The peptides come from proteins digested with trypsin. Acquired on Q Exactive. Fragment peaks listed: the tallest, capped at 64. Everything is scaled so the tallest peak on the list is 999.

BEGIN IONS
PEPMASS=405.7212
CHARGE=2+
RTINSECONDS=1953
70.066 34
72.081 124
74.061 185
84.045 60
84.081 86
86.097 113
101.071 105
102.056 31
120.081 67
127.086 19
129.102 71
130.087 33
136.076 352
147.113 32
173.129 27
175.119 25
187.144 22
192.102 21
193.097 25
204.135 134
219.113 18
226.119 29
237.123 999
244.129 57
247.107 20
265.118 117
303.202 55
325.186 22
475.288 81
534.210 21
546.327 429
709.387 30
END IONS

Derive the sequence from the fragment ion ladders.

The neutral mass calculated from the precursor m/z 405.7212 and charge 2+ is 809.428 Da.

y ions read from the C-terminal end; the starting point is water plus a proton (19.018):
y1 147.113: +128.095 = K
y2 204.135: +57.022 = G
y3 303.202: +99.067 = V
y5 475.288: +172.086 = a gap that could be A + T
y6 546.327: +71.039 = A
y7 709.387: +163.060 = Y
Subtracting the last y ion from MH+: 101.05 = T

Putting the steps together: TYA[gap 172.086]VGK. This is not a full sequence.

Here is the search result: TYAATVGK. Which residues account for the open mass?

AT weighs 172.085, for the gap of 172.086.
Its calculated mass is 809.428 Da, and the precursor gives 809.428.

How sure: secure, 99%
Fragment annotation: y1 +K = 147.113; y2 +G = 204.135; y3 +V = 303.202; y5 +AT = 475.288; y6 +A = 546.327; y7 +Y = 709.387; b2 +TY = 265.118; y1-H2O = 129.102; y1-NH3 = 130.087; b2-H2O = 247.107; a1 = 74.061; a2 = 237.123; internal-AAT-H2O = 226.119; internal-AAT = 244.129; V immonium = 72.081; K-NH3 immonium = 84.081; Y immonium = 136.076